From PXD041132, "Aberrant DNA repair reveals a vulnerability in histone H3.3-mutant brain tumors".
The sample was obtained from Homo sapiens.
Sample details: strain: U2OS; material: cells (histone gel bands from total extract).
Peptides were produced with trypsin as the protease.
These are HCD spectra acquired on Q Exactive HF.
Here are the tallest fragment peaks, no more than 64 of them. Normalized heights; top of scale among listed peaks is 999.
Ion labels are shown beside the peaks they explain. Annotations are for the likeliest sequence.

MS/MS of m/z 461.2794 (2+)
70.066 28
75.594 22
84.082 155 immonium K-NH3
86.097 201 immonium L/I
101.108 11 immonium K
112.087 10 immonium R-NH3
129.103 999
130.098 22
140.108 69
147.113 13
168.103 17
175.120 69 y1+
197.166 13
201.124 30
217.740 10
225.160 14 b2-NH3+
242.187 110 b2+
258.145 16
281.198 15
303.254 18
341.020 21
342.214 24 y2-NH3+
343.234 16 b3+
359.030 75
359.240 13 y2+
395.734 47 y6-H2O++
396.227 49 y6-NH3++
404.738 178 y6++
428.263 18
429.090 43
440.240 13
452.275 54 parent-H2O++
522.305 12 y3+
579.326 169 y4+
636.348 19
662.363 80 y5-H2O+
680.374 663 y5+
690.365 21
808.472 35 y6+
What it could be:
* IKTGYK[Propionyl]R [90%]
Mods: propionylation on K6; Theoretical neutral mass: 920.5444 Da; Explained intensity: 56%; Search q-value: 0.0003; Protein: Non-selective voltage-gated ion channel VDAC1 (VDAC1, P21796); Taxon: Homo sapiens; Order not fixed by the main ion series: none